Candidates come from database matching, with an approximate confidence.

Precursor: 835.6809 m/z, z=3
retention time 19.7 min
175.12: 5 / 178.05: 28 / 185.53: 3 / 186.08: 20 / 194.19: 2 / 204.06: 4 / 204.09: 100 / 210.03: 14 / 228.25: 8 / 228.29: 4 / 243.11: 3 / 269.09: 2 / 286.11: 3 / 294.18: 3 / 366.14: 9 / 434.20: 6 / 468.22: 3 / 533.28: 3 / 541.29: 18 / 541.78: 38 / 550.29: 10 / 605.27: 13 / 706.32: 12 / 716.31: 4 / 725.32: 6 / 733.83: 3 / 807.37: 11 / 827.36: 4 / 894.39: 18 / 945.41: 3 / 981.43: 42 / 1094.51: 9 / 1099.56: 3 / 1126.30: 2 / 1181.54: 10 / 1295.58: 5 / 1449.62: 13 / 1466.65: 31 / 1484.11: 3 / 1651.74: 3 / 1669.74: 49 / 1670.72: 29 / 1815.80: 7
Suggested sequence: GN(+1038.38)NSLSSTTGNSGDR
Confidence: 0.90
Next best: none in contention
Molecular formula: C94H157N23O56; Calculated monoisotopic mass: 2504.0145 Da; Error: +2.6 ppm; Share of listed intensity explained: 63%; Backbone bonds with an ion: 10 of 14; Measured neutral mass: 2504.021 Da; Order taken from the database: G1-N2, G10-N11, S12-D14
Peak assignments: y1 175.12, oxonium HexNAc-H2O 186.08, oxonium HexNAc 204.09, b3-NH3 269.09, b3 286.11, oxonium HexHexNAc 366.14, y4 434.20, b5-H2O 468.22, y6 605.27, y7 706.32, Y0++ 733.83, y8 807.37, y9 894.39, y10 981.43, y11 1094.51, y12 1181.54, y13 1295.58, Y0 1466.65, Y1 1669.74, Y1+Fuc 1815.80

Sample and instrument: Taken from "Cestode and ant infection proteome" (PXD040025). Sample: Temnothorax nylanderi. Protease: trypsin. The peptide ions were fragmented by HCD; the mass spectrometer was Q Exactive HF.